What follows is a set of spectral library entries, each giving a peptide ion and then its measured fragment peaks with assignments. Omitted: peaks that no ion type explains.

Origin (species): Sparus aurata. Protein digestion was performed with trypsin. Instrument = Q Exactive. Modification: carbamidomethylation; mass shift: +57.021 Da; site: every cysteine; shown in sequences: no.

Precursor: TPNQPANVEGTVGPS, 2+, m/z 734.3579
102.055;71 [imm. E],
171.112;54 [a2],
185.091;159 [y2-H2O],
199.107;71 [b2],
203.101;1000 [y2],
242.112;316 [y3-H2O],
260.122;533 [y3],
283.139;71 [int PAN],
340.160;80 [int PNQ],
359.190;57 [y4],
382.206;59 [int PANV],
441.207;112 [b4],
508.246;44 [int PNQPA],
511.247;56 [int PANVE],
723.337;85 [b7],
725.346;56 [precursor-H2O 2+],
805.380;52 [b8-NH3],
822.405;85 [b8],
1091.505;92 [b11-H2O]
Probability correct: 99%

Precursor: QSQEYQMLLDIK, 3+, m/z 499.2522
104.053;213 [imm. M],
129.102;218 [y1-H2O],
130.086;139 [y1-NH3],
136.075;1000 [imm. Y],
147.112;299 [y1],
198.087;60 [b2-H2O],
199.071;34 [b2-NH3],
199.180;44 [int LL-CO],
201.123;142 [int LD-CO],
216.097;77 [b2],
217.136;107 [int ML-CO],
227.175;48 [int LL],
229.118;64 [int LD],
242.186;51 [y2-H2O],
245.131;86 [int ML],
258.108;86 [int QE],
260.196;455 [y2],
292.129;56 [int YQ],
326.145;71 [b3-H2O],
327.129;142 [b3-NH3],
342.201;209 [int LLD],
344.156;79 [b3],
345.140;40 [int SQE],
375.223;166 [y3],
403.160;42 [int QEY-H2O],
421.170;47 [int QEY],
455.187;183 [b4-H2O],
456.169;139 [b4-NH3],
473.198;231 [b4],
473.241;118 [int MLLD],
488.307;231 [y4],
601.390;257 [y5],
618.251;66 [b5-H2O],
619.234;33 [b5-NH3],
636.260;62 [b5],
732.430;229 [y6],
746.308;47 [b6-H2O],
764.320;40 [b6],
843.463;85 [y7-NH3]
Probability correct: 99%

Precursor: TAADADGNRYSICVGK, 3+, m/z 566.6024
129.102;272 [y1-H2O],
130.086;154 [y1-NH3],
133.042;88 [imm. C(cam)],
136.075;46 [imm. Y],
143.081;41 [int AA],
145.097;1000 [a2],
147.112;226 [y1],
159.076;47 [int AD-CO],
173.091;523 [b2],
186.123;78 [y2-H2O],
187.070;64 [int AD],
187.107;32 [y2-NH3],
204.133;348 [y2],
244.128;47 [b3],
258.107;56 [int AAD],
303.201;106 [y3],
463.231;130 [y4],
577.289;184 [y10 2+],
634.803;66 [y11 2+],
670.321;209 [y12 2+],
727.835;205 [y13 2+],
763.353;426 [y14 2+],
798.871;114 [y15 2+]
Probability correct: 99%

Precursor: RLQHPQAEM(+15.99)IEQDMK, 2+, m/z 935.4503
129.101;219 [y1-H2O],
130.086;113 [y1-NH3],
147.112;176 [y1],
278.152;303 [y2],
393.179;140 [y3],
398.251;75 [b3],
480.752;85 [b8 2+],
507.314;177 [a4],
521.236;75 [y4],
535.308;303 [b4],
554.268;134 [b9 2+],
650.278;82 [y5],
760.418;67 [b6],
788.363;82 [b13-NH3 2+],
796.873;162 [b13 2+],
797.378;181 [b13 2+ 13C],
903.447;1000 [precursor-CH4SO 2+],
960.494;74 [b8],
1271.594;87 [y11-CH4SO],
1285.660;93 [b11-CH4SO],
1349.669;75 [b11],
1477.702;71 [b12],
1528.742;137 [b13-CH4SO]
Probability correct: 99%